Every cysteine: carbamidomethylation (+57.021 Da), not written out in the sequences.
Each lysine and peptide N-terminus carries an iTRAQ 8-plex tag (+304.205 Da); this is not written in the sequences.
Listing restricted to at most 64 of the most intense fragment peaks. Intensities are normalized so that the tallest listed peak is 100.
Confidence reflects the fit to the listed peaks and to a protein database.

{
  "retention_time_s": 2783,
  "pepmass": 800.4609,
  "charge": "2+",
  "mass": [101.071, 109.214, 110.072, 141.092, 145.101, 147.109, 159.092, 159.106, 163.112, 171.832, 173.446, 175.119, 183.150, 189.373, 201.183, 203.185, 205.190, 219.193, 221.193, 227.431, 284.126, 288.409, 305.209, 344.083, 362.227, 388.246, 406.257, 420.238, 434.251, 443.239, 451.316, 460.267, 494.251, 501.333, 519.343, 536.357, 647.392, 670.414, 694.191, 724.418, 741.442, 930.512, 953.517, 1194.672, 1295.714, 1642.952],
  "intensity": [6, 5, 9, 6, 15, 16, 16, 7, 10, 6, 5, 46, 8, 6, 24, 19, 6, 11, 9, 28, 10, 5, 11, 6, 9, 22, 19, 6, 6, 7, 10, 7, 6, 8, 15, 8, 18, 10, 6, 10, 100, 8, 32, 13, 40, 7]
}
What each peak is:
y1+ +R	175.119
y3+ +WV	460.267
y5+ +PL	670.414
y6+ +A	741.442
y8+ +PD	953.517
y10+ +LQ	1194.672
b1+ +T	406.257
b2+ +L	519.343
b3+ +Q	647.392
b6+ +PDA	930.512
y3-NH3+	443.239
y6-NH3+	724.418
b2-H2O+	501.333
internal PDA	284.126
imm. Q	101.071
imm. W	159.092
Call: TLQPDAPLWVR
Estimated probability: 99%
Precursor error: -0.9 ppm; Share of listed intensity explained: 49%; Bond coverage: 7 of 10; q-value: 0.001; Taxon: Capra hircus; Precursor neutral mass: 1598.907 Da; Order not fixed by the main ion series: P4-D5, P7-L8, W9-V10

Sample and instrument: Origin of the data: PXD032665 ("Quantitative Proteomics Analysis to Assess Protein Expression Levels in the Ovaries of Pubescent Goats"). Taxon: Capra hircus. Proteins were proteolysed with trypsin. Run on Q Exactive HF.